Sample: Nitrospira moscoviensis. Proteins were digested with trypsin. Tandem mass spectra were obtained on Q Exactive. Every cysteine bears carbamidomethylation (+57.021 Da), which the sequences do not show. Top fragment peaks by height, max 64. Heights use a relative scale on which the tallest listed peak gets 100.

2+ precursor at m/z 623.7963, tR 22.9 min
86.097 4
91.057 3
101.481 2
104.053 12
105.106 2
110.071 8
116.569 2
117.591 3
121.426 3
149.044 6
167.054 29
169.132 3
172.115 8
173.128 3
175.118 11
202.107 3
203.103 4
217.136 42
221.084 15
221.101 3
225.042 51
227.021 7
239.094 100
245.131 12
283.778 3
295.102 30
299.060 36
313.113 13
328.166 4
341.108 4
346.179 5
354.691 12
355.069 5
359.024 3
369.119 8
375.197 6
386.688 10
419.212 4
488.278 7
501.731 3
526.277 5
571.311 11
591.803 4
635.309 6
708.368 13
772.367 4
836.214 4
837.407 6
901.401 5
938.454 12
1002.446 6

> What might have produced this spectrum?
  MLTEHM[Oxidation]IAER [almost certain, 99%]

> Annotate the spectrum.
175.118 -> y1 +R, 375.197 -> y3 +AE, 488.278 -> y4 +I, 635.309 -> y5 +M[Oxidation], 772.367 -> y6 +H, 386.688 -> y6++, 901.401 -> y7 +E, 1002.446 -> y8 +T, 501.731 -> y8++, 245.131 -> b2 +ML, 346.179 -> b3 +T, 571.311 -> y5-CH4SO, 708.368 -> y6-CH4SO, 354.691 -> y6-CH4SO++, 837.407 -> y7-CH4SO, 938.454 -> y8-CH4SO, 328.166 -> b3-H2O, 217.136 -> a2, 86.097 -> imm L/I, 104.053 -> imm M, 110.071 -> imm H